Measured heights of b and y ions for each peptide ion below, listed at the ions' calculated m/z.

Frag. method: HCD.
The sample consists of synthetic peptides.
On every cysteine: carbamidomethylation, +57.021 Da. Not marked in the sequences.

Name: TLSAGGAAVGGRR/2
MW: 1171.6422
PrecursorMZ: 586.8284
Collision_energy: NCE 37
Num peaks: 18
175.12 574 y1
215.14 680 b2
302.17 262 b3
372.22 87 y8++
400.73 164 y9++
430.23 50 b5
436.25 221 y10++
445.26 185 y4
479.76 999 y11++
536.30 415 y12++
544.33 144 y5
615.37 213 y6
743.43 134 y8
785.42 89 b10
800.45 311 y9
871.49 256 y10
958.52 499 y11
998.54 144 b12

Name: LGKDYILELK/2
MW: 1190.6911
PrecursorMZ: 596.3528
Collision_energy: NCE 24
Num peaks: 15
147.11 435 y1
260.20 714 y2
299.21 110 b3
389.24 77 y3
414.23 287 b4
502.32 194 y4
511.30 903 y8++
539.81 999 y9++
577.30 108 b5
690.38 230 b6
778.47 392 y6
893.50 777 y7
932.51 668 b8
1045.59 241 b9
1078.61 102 y9

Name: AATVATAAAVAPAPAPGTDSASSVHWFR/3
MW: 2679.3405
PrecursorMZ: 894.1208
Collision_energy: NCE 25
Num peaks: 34
143.08 11 b2
175.12 30 y1
244.13 38 b3
322.19 19 y2
343.20 32 b4
414.23 49 b5
508.27 21 y3
515.28 31 b6
586.32 48 b7
645.33 29 y4
657.36 80 b8
723.84 165 y13++
728.39 103 b9
807.89 379 y15++
827.46 98 b10
843.41 27 y16++
891.93 999 y17++
898.50 55 b11
918.46 30 y7
927.45 600 y18++
976.98 197 y19++
995.55 12 b12
1012.50 155 y20++
1048.02 156 y21++
1076.53 40 y9
1083.54 73 y22++
1134.06 42 y23++
1169.58 33 y24++
1191.55 15 y10
1219.12 14 y25++
1292.60 17 y11
1446.68 145 y13
1614.77 52 y15
1782.86 23 y17

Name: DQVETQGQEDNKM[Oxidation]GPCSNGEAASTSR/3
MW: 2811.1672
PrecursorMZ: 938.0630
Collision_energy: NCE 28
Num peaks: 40
175.12 23 y1
244.09 999 b2
262.15 33 y2
343.16 378 b3
363.20 45 y3
450.23 92 y4
472.20 197 b4
521.27 78 y5
573.25 97 b5
592.30 123 y6
618.77 120 y12++
647.28 85 y13++
701.31 48 b6
720.80 36 y14++
758.33 37 b7
778.37 144 y8
784.84 76 y15++
788.83 9 b14++
841.86 139 y16++
886.39 29 b8
892.41 87 y9
899.38 140 y17++
963.90 159 y18++
979.44 105 y10
1015.43 29 b9
1027.93 75 y19++
1056.44 502 y20++
1120.47 139 y21++
1130.46 27 b10
1139.47 78 y11
1170.99 327 y22++
1235.51 301 y23++
1236.53 283 y12
1244.50 21 b11
1285.05 144 y24++
1293.55 100 y13
1440.58 19 y14
1519.63 21 b13
1576.65 19 b14
1682.72 11 y16

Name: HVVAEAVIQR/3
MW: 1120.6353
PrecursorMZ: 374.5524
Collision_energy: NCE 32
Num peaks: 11
175.12 999 y1
237.13 204 b2
303.18 199 y2
336.20 86 b3
358.21 77 y6++
407.24 145 b4
416.26 415 y3
515.33 127 y4
536.28 108 b5
586.37 104 y5
607.32 102 b6

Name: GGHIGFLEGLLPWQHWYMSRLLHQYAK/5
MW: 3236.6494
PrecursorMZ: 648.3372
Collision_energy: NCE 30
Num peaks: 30
147.11 103 y1
218.15 46 y2
252.11 68 b3
365.19 53 b4
381.21 46 y3
406.21 20 b8++
422.21 55 b5
434.72 38 b9++
491.26 50 b10++
509.27 20 y4
569.28 228 b6
623.84 18 y10++
646.33 49 y5
682.37 156 b7
683.01 64 y15+++
705.37 56 y11++
715.36 999 y16+++
737.36 40 b19+++
753.05 121 y17+++
753.40 228 b14++
798.41 114 y12++
809.76 38 y19+++
811.41 76 b8
866.94 152 y13++
868.43 201 b9
914.97 21 b16++
930.97 159 y14++
981.52 184 b10
1024.01 62 y15++
1072.54 220 y16++

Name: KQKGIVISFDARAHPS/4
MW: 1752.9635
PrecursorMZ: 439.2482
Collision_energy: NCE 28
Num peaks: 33
106.05 73 y1
203.10 999 y2
257.16 15 b2
278.18 39 b5++
319.67 668 y6++
327.72 78 b6++
340.16 9 y3
367.52 23 y10+++
377.19 13 y7++
384.26 56 b7++
385.26 33 b3
427.78 11 b8++
438.24 13 y12+++
442.28 32 b4
450.72 129 y8++
494.24 712 y9++
501.31 9 b9++
517.96 42 b14+++
550.31 73 b15+++
550.78 602 y10++
555.36 116 b5
558.82 125 b10++
594.34 21 b11++
600.31 144 y11++
638.34 21 y6
654.43 111 b6
672.39 18 b12++
685.36 25 y13++
707.91 66 b13++
753.36 30 y7
767.51 23 b7
900.43 28 y8
987.46 54 y9

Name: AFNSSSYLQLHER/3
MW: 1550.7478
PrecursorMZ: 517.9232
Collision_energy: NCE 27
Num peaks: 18
175.12 102 y1
219.11 331 b2
304.16 103 y2
333.16 35 b3
398.23 28 y6++
441.22 208 y3
479.76 50 y7++
523.27 175 y8++
554.30 182 y4
566.79 280 y9++
610.31 556 y10++
667.33 999 y11++
682.36 218 y5
740.86 41 y12++
795.45 138 y6
958.51 46 y7
1045.54 93 y8
1132.57 42 y9

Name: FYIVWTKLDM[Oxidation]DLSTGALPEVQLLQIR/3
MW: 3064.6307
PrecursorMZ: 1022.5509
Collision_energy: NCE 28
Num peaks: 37
175.12 26 y1
288.20 27 y2
311.14 135 b2
416.26 66 y3
424.22 129 b3
523.29 63 b4
529.35 46 y4
548.33 308 y9++
604.87 52 y10++
642.43 39 y5
657.33 4 b10++
709.37 41 b5
714.85 71 b11++
770.49 64 y6
810.42 17 b6
814.91 42 b13++
869.56 60 y7
893.94 27 b15++
929.46 53 b16++
938.51 11 b7
986.00 8 b17++
998.60 31 y8
1051.60 17 b8
1095.65 999 y9
1166.62 16 b9
1208.74 71 y10
1272.18 11 y22++
1279.77 32 y11
1313.66 11 b10
1336.79 43 y12
1428.69 22 b11
1437.84 17 y13
1524.87 22 y14
1541.77 34 b12
1628.80 12 b13
1857.91 13 b16
1970.99 18 b17

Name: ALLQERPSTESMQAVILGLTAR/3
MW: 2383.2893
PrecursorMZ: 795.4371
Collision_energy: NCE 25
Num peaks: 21
175.12 51 y1
185.13 49 b2
246.16 45 y2
347.20 43 y3
426.27 46 b4
460.29 72 y4
517.31 814 y5
521.32 42 y10++
606.81 69 b11++
630.39 409 y6
672.33 52 b12++
736.36 364 b13++
743.48 474 y7
771.88 999 b14++
821.42 539 b15++
842.55 352 y8
877.96 291 b16++
913.58 227 y9
934.50 63 b17++
1041.64 89 y10
1343.66 71 b12

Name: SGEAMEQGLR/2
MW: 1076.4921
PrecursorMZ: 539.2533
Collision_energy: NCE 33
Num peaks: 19
145.06 440 b2
175.12 154 y1
274.10 550 b3
288.20 42 y2
301.67 5 y5++
345.14 252 b4
345.22 293 y3
367.19 45 y6++
402.71 26 y7++
467.23 6 y8++
473.28 446 y4
476.18 38 b5
602.33 870 y5
605.22 11 b6
733.37 977 y6
790.30 4 b8
804.40 999 y7
933.45 130 y8
990.47 51 y9

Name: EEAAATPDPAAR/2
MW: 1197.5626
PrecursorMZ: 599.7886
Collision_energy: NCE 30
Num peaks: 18
175.12 46 y1
246.16 6 y2
259.09 251 b2
313.67 69 y6++
317.19 6 y3
330.13 237 b3
364.19 59 y7++
401.17 88 b4
414.25 999 y4
472.20 57 b5
529.27 39 y5
573.25 42 b6
626.33 980 y6
727.37 608 y7
798.41 550 y8
869.45 264 y9
940.48 264 y10
1069.53 7 y11

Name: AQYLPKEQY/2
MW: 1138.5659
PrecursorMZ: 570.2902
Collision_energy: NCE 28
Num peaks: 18
182.08 89 y1
200.10 657 b2
310.14 18 y2
332.67 14 y5++
363.17 407 b3
415.72 2 b7++
439.18 16 y3
470.74 4 y7++
476.25 58 b4
479.75 6 b8++
534.77 12 y8++
567.28 40 y4
573.30 4 b5
664.33 999 y5
777.41 237 y6
830.44 28 b7
940.48 457 y7
958.50 56 b8

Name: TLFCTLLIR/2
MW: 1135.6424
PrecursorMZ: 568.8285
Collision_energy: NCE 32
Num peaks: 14
175.12 77 y1
215.14 313 b2
288.20 53 y2
362.21 32 b3
388.23 33 y6++
401.29 88 y3
461.76 54 y7++
514.37 106 y4
518.30 6 y8++
522.24 6 b4
615.42 366 y5
775.45 557 y6
922.52 999 y7
1035.60 19 y8